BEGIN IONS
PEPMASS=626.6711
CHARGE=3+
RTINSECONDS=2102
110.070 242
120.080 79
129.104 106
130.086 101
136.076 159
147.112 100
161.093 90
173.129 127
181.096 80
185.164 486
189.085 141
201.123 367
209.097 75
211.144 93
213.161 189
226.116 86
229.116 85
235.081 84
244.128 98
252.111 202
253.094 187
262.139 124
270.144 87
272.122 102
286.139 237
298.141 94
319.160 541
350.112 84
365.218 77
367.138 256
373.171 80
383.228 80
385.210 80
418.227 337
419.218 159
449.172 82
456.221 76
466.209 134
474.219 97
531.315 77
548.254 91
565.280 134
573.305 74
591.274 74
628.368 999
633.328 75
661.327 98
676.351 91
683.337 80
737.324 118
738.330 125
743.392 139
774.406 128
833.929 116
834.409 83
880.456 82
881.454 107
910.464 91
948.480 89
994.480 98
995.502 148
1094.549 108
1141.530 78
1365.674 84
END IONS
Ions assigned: 147.11 = y1 +K; 262.14 = y2 +D; 319.16 = y3 +G; 418.23 = y4 +V; 531.32 = y5 +I; 628.37 = y6 +P; 743.39 = y7 +D; 880.46 = y8 +H; 994.48 = y9 +N; 213.16 = b2 +LV; 130.09 = y1-NH3; 244.13 = y2-H2O; 383.23 = b4-H2O; 185.16 = a2; 272.12 = internal-GDV; 286.14 = internal-IGD; 367.14 = internal-NHD; 373.17 = internal-SIGD; 385.21 = internal-IGDV; 110.07 = immonium H
Matches:
#1 LVTSIGDVVNHDPIVGDK (99%)
Modified residues: none; Elemental formula: C82H136N22O28; Theoretical neutral mass: 1876.9894 Da; Mass error: +1.1 ppm; Matched intensity: 48%; Cleavages seen: 10 of 17; Source protein: Alpha-1,4 glucan phosphorylase (PYGB, G1SIB9); Protein positions: 611-628; Taxon: Oryctolagus cuniculus; Stretches of unproven order: L1-V2, T3-V9

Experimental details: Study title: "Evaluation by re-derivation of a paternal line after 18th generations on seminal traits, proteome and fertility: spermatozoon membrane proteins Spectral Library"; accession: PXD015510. The origin of the sample is Oryctolagus cuniculus cuniculus. Conditions of this sample: strain: paternal line R; material: spermatozoa. The protease used was trypsin. Measured on TripleTOF 5600.